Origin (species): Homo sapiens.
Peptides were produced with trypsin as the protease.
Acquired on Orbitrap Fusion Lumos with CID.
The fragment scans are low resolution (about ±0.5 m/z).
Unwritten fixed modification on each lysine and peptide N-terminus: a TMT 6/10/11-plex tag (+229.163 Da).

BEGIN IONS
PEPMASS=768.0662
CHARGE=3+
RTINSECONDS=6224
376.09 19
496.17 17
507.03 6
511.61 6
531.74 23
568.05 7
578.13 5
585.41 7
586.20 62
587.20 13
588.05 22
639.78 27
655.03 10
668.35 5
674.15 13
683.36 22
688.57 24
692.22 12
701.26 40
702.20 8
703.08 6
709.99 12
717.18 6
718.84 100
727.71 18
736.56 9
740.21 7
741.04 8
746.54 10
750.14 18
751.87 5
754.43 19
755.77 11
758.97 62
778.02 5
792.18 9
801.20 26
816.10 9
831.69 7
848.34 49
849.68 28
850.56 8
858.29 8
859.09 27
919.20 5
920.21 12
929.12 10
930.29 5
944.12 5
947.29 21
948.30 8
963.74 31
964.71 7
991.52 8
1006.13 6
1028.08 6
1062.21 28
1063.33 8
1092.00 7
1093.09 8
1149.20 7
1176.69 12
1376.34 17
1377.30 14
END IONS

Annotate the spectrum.
ion	m/z
y_1	376.09
y_3	586.20
y_4	701.26
y_5	848.34
y_15^2	929.12
b_4	674.15
b_6	920.21
b_8^2	531.74
b_12^2	727.71
b_13^2	801.20
b_14^2	859.09
b_16^2	963.74
b_10-18^2	639.78
b_12-18^2	718.84
b_13-18^2	792.18
b_14-18^2	849.68
b_11^2 or y_11^2	692.22
y_3 iso1	587.20
y_4 iso1	702.20

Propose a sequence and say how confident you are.
- QSTQVM[Oxidation]AASM[Oxidation]SAFDPLK [0.99]

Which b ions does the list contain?
b4, b6, b8, b12, b13, b14 and b16.

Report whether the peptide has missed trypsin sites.
There are none.